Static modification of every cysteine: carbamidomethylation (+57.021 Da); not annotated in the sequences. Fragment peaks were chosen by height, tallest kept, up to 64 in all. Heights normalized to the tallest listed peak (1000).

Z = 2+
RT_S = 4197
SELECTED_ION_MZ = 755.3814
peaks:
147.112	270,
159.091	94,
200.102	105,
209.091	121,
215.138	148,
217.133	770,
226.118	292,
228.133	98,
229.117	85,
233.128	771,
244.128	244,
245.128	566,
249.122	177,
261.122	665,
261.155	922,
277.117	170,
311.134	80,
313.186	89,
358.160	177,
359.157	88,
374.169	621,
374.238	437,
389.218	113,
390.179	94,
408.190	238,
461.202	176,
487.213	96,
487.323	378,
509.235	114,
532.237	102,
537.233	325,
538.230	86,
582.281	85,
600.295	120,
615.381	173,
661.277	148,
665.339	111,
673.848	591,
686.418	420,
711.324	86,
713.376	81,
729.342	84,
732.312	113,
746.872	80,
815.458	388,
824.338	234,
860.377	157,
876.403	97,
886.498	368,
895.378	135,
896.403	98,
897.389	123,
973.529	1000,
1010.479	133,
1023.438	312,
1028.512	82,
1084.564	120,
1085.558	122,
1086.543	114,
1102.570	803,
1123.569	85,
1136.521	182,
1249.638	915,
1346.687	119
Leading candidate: YPFESAEAQLLNK, probability 0.99
Mods: none | Calculated mass: 1508.7511 Da | Intensity explained: 83% | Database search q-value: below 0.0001 | Order taken from the database: none
Assigned peaks:
mz,ion
147.112,y1
261.155,y2
374.238,y3
487.323,y4
615.381,y5
686.418,y6
815.458,y7
886.498,y8
973.529,y9
1102.570,y10
1249.638,y11
1346.687,y12
673.848,y12(2+)
261.122,b2
408.190,b3
537.233,b4
824.338,b7
895.378,b8
1023.438,b9
1136.521,b10
244.128,y2-NH3
1084.564,y10-H2O
665.339,y12-NH3(2+)
390.179,b3-H2O
233.128,a2
509.235,a4
746.872,parent-NH3(2+)
200.102,int AQ
217.133,int PF-CO
228.133,int LN
245.128,int PF
249.122,int FE-CO
277.117,int FE
313.186,int AQL
359.157,int SAEA
374.169,int PFE
461.202,int PFES
532.237,int PFESA
661.277,int PFESAE
1085.558,y10-H2O iso1

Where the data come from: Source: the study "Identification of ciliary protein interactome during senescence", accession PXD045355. The sample is from Homo sapiens. The sample: strain: RPTEC/TERT1; material: renal proximal tubular epithelial cells; genotype: APEX2 only; extract: streptavidin enrichment of biotinylated proteins. The digestion used trypsin. Instrument for these spectra: Q Exactive.